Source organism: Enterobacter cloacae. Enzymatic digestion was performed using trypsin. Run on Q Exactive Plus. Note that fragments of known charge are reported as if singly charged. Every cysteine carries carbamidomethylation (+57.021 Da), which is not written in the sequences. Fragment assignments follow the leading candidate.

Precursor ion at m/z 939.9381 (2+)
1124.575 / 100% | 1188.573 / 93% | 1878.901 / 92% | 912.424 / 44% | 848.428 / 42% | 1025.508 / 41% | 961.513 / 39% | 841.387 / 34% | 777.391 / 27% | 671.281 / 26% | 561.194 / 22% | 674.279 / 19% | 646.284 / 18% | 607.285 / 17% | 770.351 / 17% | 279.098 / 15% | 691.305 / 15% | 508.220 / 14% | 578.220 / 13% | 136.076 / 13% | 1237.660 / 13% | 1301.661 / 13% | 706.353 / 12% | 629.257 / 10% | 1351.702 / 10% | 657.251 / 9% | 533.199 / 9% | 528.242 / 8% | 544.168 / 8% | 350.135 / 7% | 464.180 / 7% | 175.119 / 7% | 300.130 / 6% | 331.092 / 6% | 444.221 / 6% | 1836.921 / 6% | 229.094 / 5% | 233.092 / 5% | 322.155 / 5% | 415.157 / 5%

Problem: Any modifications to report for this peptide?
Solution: Reportable modification: yes; oxidation on M15.

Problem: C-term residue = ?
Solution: Residue: arginine (R).

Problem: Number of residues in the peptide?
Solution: Its length is 16 residues.

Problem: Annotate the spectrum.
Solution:
175.119: y1
322.155: y2
508.220: y4
671.281: y5
770.351: y6
841.387: y7
912.424: y8
1025.508: y9
1188.573: y10
1301.661: y11
279.098: b2
350.135: b3
464.180: b4
578.220: b5
691.305: b6
444.221: y4-64
607.285: y5-64
706.353: y6-64
777.391: y7-64
848.428: y8-64
961.513: y9-64
1124.575: y10-64
1237.660: y11-64
1351.702: y12-64
561.194: b5-17
674.279: b6-17
229.094: internal-NN
300.130: internal-ANN
415.157: internal-DANN
136.076: immonium Y

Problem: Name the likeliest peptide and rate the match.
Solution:
1) YDANNIYLAAVYGEM(ox)R	99%

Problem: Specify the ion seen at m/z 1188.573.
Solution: The peak at m/z 1188.573 is the ion y10, which here means the last 10 residues (YLAAVYGEMR), charge 1+.

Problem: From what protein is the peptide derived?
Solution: Porin OmpF (ompF, A0A7H8UKZ6), residues 237 to 252.

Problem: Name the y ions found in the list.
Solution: y1, y2, y4, y5, y6, y7, y8, y9, y10 and y11.